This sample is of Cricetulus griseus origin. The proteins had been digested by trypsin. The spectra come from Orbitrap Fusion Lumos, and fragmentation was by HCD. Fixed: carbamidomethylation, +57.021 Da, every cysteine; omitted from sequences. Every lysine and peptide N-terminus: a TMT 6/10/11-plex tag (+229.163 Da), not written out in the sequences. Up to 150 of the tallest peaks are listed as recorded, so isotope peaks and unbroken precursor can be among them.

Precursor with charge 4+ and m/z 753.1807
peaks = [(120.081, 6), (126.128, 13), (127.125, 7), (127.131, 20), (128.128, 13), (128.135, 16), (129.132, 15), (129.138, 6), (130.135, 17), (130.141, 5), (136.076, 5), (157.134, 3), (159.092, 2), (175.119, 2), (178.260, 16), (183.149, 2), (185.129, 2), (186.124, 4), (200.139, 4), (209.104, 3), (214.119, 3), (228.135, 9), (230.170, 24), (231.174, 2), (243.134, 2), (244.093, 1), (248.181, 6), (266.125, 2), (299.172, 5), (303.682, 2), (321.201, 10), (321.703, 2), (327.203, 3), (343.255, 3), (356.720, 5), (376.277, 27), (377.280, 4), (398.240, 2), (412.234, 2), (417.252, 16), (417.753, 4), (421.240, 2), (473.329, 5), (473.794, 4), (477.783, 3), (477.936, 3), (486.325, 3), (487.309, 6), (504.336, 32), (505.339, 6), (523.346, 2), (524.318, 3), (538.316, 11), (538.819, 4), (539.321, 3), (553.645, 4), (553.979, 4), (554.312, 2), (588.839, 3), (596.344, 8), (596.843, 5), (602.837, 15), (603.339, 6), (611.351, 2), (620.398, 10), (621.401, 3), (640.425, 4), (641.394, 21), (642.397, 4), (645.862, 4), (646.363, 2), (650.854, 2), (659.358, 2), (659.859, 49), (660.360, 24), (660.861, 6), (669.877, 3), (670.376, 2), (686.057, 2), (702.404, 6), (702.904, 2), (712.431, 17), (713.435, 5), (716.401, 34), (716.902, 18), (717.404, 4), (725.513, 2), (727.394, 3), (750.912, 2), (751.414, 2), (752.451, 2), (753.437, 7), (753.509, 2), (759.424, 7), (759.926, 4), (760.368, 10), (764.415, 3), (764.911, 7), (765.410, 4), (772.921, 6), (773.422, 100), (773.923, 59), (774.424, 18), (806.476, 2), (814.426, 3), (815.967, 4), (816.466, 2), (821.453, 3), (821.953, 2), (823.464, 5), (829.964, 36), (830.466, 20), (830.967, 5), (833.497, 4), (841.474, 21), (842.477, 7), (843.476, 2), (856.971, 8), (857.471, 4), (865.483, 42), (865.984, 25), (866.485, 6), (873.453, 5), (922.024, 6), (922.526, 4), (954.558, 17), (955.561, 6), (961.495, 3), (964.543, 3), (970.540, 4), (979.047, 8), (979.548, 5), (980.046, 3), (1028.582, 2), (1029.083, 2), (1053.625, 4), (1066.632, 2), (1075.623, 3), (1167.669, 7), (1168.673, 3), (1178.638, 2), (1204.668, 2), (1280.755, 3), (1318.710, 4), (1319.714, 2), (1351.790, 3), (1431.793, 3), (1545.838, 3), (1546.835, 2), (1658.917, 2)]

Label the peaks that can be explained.
376.277 -> y1 +K; 504.336 -> y2 +Q; 641.394 -> y3 +H; 321.201 -> y3^2; 712.431 -> y4 +A; 356.720 -> y4^2; 841.474 -> y5 +E; 421.240 -> y5^2; 954.558 -> y6 +I; 477.783 -> y6^2; 1053.625 -> y7 +V; 1167.669 -> y8 +N; 1280.755 -> y9 +I; 1351.790 -> y10 +A; 833.497 -> b3 +MKD; 417.252 -> b3^2; 473.794 -> b4^2 +L; 1075.623 -> b5 +E; 538.316 -> b5^2; 1204.668 -> b6 +E; 602.837 -> b6^2; 1318.710 -> b7 +N; 659.859 -> b7^2; 1431.793 -> b8 +L; 716.401 -> b8^2; 1545.838 -> b9 +N; 773.422 -> b9^2; 1658.917 -> b10 +I; 829.964 -> b10^2; 865.483 -> b11^2 +A; 922.024 -> b12^2 +I; 979.047 -> b13^2 +N; 1028.582 -> b14^2 +V; 486.325 -> y2-H2O; 487.309 -> y2-NH3; 823.464 -> y5-H2O; 412.234 -> y5-H2O^2; 650.854 -> b7-H2O^2; 764.415 -> b9-H2O^2; 764.911 -> b9-NH3^2; 821.453 -> b10-NH3^2; 856.971 -> b11-NH3^2; 970.540 -> b13-NH3^2; 157.134 -> internal IA-CO; 185.129 -> internal IA; 186.124 -> internal NV-CO; 200.139 -> internal NL-CO; 209.104 -> internal AH; 214.119 -> internal NV; 228.135 -> internal NL; 243.134 -> internal LE; 244.093 -> internal EN; 266.125 -> internal HQ; 299.172 -> internal NIA; 327.203 -> internal INV; 398.240 -> internal AINV; 230.170 -> intact tag; 126.128 -> reporter; 127.125 -> reporter; 127.131 -> reporter; 128.128 -> reporter; 128.135 -> reporter; 129.132 -> reporter; 129.138 -> reporter; 130.135 -> reporter; 130.141 -> reporter; 231.174 -> intact tag isotope; 321.703 -> y3^2 isotope; 377.280 -> y1 isotope; 417.753 -> b3^2 isotope; 505.339 -> y2 isotope; 538.819 -> b5^2 isotope; 539.321 -> b5^2 2nd isotope; 603.339 -> b6^2 isotope; 642.397 -> y3 isotope; 660.360 -> b7^2 isotope; 660.861 -> b7^2 2nd isotope; 713.435 -> y4 isotope; 716.902 -> b8^2 isotope; 717.404 -> b8^2 2nd isotope; 765.410 -> b9-NH3^2 isotope; 773.923 -> b9^2 isotope; 774.424 -> b9^2 2nd isotope; 821.953 -> b10-NH3^2 isotope; 830.466 -> b10^2 isotope; 830.967 -> b10^2 2nd isotope; 842.477 -> y5 isotope; 843.476 -> y5 2nd isotope; 857.471 -> b11-NH3^2 isotope; 865.984 -> b11^2 isotope; 866.485 -> b11^2 2nd isotope; 922.526 -> b12^2 isotope; 955.561 -> y6 isotope; 979.548 -> b13^2 isotope; 980.046 -> b13^2 2nd isotope; 1029.083 -> b14^2 isotope; 1168.673 -> y8 isotope; 1319.714 -> b7 isotope; 1546.835 -> b9 isotope

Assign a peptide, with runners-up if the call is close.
{"MKDLEENLNIAINVIEAHQK": "99%"}
Probably mixed in: ATENDIYNFFSPLNPMR (3+, m/z 753.37): 175.119 -> y1; 727.394 -> y6; 760.368 -> b5; 814.426 -> y7; 873.453 -> b6; 961.495 -> y8